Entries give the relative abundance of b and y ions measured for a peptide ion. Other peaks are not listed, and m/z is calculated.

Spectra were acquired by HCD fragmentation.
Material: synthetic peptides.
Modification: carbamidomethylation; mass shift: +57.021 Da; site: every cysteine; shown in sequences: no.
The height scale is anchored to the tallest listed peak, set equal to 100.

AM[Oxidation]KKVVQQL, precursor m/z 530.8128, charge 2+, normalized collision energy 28
132.102 Th, 18 [y1]
219.080 Th, 33 [b2]
260.160 Th, 77 [y2]
337.207 Th, 7 [b6++]
388.219 Th, 20 [y3]
401.236 Th, 18 [b7++]
465.266 Th, 100 [b8++]
475.270 Th, 17 [b4]
487.287 Th, 13 [y4]
495.294 Th, 22 [y8++]
574.338 Th, 37 [b5]
586.356 Th, 8 [y5]
673.407 Th, 62 [b6]
714.451 Th, 30 [y6]
801.465 Th, 80 [b7]
842.546 Th, 68 [y7]
929.524 Th, 7 [b8]

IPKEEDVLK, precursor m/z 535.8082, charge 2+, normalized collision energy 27
147.113 Th, 6 [y1]
211.144 Th, 4 [b2]
260.197 Th, 2 [y2]
359.265 Th, 4 [y3]
430.740 Th, 15 [y7++]
479.266 Th, 100 [y8++]
603.335 Th, 1 [y5]
712.351 Th, 3 [b6]
732.377 Th, 8 [y6]
811.420 Th, 5 [b7]
860.472 Th, 12 [y7]
924.504 Th, 4 [b8]
957.525 Th, 11 [y8]

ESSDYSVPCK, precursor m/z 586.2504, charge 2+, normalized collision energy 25
147.113 Th, 3 [y1]
217.082 Th, 5 [b2]
307.143 Th, 5 [y2]
377.184 Th, 2 [y6++]
404.196 Th, 100 [y3]
419.141 Th, 2 [b4]
478.213 Th, 2 [y8++]
503.265 Th, 13 [y4]
582.204 Th, 2 [b5]
590.297 Th, 34 [y5]
753.360 Th, 15 [y6]
768.305 Th, 2 [b7]
868.387 Th, 7 [y7]
955.419 Th, 14 [y8]
1042.451 Th, 2 [y9]

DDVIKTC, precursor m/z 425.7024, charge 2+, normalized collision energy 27
179.048 Th, 9 [y1]
231.061 Th, 55 [b2]
280.096 Th, 39 [y2]
310.675 Th, 11 [y5++]
330.130 Th, 16 [b3]
408.191 Th, 64 [y3]
521.275 Th, 100 [y4]
620.344 Th, 35 [y5]
735.371 Th, 2 [y6]

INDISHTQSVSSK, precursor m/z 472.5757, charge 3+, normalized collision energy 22
228.134 Th, 10 [b2]
321.177 Th, 2 [y3]
343.161 Th, 4 [b3]
368.695 Th, 1 [y7++]
437.225 Th, 2 [y8++]
480.741 Th, 18 [y9++]
507.277 Th, 3 [y5]
537.283 Th, 9 [y10++]
594.796 Th, 67 [y11++]
635.307 Th, 2 [b12++]
651.818 Th, 100 [y12++]
736.384 Th, 2 [y7]
960.474 Th, 2 [y9]

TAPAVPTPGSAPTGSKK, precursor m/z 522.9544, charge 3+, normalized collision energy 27
147.113 Th, 3 [y1]
173.092 Th, 32 [b2]
309.184 Th, 26 [y6++]
344.703 Th, 5 [y7++]
440.250 Th, 5 [b5]
465.256 Th, 53 [y10++]
564.306 Th, 76 [y12++]
613.841 Th, 26 [y13++]
617.362 Th, 45 [y6]
649.359 Th, 11 [y14++]
688.399 Th, 3 [y7]
697.886 Th, 100 [y15++]
775.431 Th, 5 [y8]
832.452 Th, 8 [y9]
929.505 Th, 18 [y10]
1127.605 Th, 24 [y12]

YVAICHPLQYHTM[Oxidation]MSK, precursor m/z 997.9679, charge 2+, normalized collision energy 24
334.176 Th, 35 [b3]
447.260 Th, 15 [b4]
607.291 Th, 12 [b5]
613.268 Th, 23 [y5]
744.350 Th, 58 [b6]
750.327 Th, 23 [y6]
774.841 Th, 50 [y12++]
815.879 Th, 15 [b13++]
831.383 Th, 46 [y13++]
866.902 Th, 100 [y14++]
881.399 Th, 27 [b14++]
924.915 Th, 38 [b15++]
1245.609 Th, 15 [b10]
1251.586 Th, 92 [y10]
1388.645 Th, 27 [y11]
1548.676 Th, 35 [y12]

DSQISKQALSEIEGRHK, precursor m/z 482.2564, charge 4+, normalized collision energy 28
147.113 Th, 17 [y1]
203.066 Th, 21 [b2]
319.170 Th, 3 [y8+++]
330.172 Th, 6 [b6++]
331.125 Th, 10 [b3]
370.214 Th, 9 [y6++]
394.201 Th, 7 [b7++]
423.230 Th, 5 [y11+++]
434.735 Th, 6 [y7++]
465.928 Th, 6 [y12+++]
478.251 Th, 100 [y8++]
494.939 Th, 52 [y13+++]
497.294 Th, 9 [y4]
532.634 Th, 63 [y14+++]
534.793 Th, 50 [y9++]
570.312 Th, 48 [y10++]
575.320 Th, 36 [y15+++]
604.331 Th, 9 [y16+++]
626.337 Th, 19 [y5]
634.341 Th, 28 [y11++]
698.389 Th, 6 [y12++]
741.905 Th, 13 [y13++]
787.394 Th, 6 [b7]
858.432 Th, 10 [b8]

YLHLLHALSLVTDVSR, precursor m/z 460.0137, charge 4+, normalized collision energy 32
175.119 Th, 18 [y1]
181.113 Th, 1 [y3++]
262.151 Th, 41 [y2]
277.155 Th, 5 [b2]
289.151 Th, 9 [y5++]
361.219 Th, 77 [y3]
389.224 Th, 21 [b6++]
414.214 Th, 12 [b3]
424.742 Th, 43 [b7++]
476.246 Th, 84 [y4]
481.285 Th, 27 [b8++]
524.801 Th, 64 [b9++]
527.298 Th, 6 [b4]
577.294 Th, 100 [y5]
581.343 Th, 11 [b10++]
630.877 Th, 1 [b11++]
640.382 Th, 7 [b5]
676.362 Th, 3 [y6]
777.441 Th, 7 [b6]
848.478 Th, 10 [b7]
961.562 Th, 5 [b8]
1048.594 Th, 10 [b9]
1161.678 Th, 2 [b10]

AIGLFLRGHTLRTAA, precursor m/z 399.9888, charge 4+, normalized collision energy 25
185.128 Th, 7 [b2]
316.690 Th, 1 [y6++]
414.907 Th, 11 [y11+++]
418.241 Th, 2 [y4]
452.602 Th, 8 [y12+++]
471.609 Th, 100 [y13+++]
491.781 Th, 4 [y9++]
503.300 Th, 2 [b14+++]
509.304 Th, 9 [y14+++]
531.325 Th, 5 [y5]
548.323 Th, 21 [y10++]
621.857 Th, 90 [y11++]
632.373 Th, 9 [y6]
678.399 Th, 4 [y12++]
706.910 Th, 16 [y13++]

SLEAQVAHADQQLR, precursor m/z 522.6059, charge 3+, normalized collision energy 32
175.119 Th, 8 [y1]
201.123 Th, 46 [b2]
288.203 Th, 3 [y2]
330.166 Th, 6 [b3]
401.203 Th, 1 [b4]
416.262 Th, 3 [y3]
434.225 Th, 29 [y7++]
454.235 Th, 1 [b9++]
469.744 Th, 22 [y8++]
519.278 Th, 21 [y9++]
544.320 Th, 20 [y4]
583.307 Th, 12 [y10++]
618.826 Th, 57 [y11++]
659.347 Th, 16 [y5]
683.347 Th, 100 [y12++]
730.384 Th, 38 [y6]
739.889 Th, 3 [y13++]
867.443 Th, 42 [y7]
938.480 Th, 39 [y8]
1037.549 Th, 13 [y9]
1165.607 Th, 1 [y10]

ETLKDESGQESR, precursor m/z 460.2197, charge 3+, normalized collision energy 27
175.119 Th, 10 [y1]
231.098 Th, 3 [b2]
260.130 Th, 8 [y4++]
262.151 Th, 45 [y2]
288.640 Th, 5 [y5++]
332.156 Th, 4 [y6++]
391.194 Th, 100 [y3]
518.239 Th, 25 [y9++]
519.252 Th, 42 [y4]
559.254 Th, 30 [b10++]
574.781 Th, 25 [y10++]
576.274 Th, 51 [y5]
587.304 Th, 1 [b5]
625.305 Th, 8 [y11++]
663.306 Th, 17 [y6]
716.346 Th, 2 [b6]
792.348 Th, 3 [y7]
860.400 Th, 4 [b8]
907.375 Th, 9 [y8]

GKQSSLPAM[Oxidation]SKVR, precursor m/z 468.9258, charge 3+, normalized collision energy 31
175.119 Th, 13 [y1]
186.124 Th, 21 [b2]
274.187 Th, 5 [y2]
314.182 Th, 7 [b3]
318.679 Th, 7 [y5++]
349.695 Th, 5 [b7++]
354.197 Th, 5 [y6++]
401.214 Th, 15 [b4]
402.282 Th, 6 [y3]
402.723 Th, 100 [y7++]
459.266 Th, 11 [y8++]
488.246 Th, 14 [b5]
489.314 Th, 25 [y4]
502.781 Th, 13 [y9++]
546.298 Th, 11 [y10++]
566.295 Th, 4 [b11++]
601.330 Th, 31 [b6]
610.327 Th, 7 [y11++]
636.350 Th, 17 [y5]
707.387 Th, 16 [y6]
769.420 Th, 4 [b8]
804.440 Th, 44 [y7]
1004.556 Th, 4 [y9]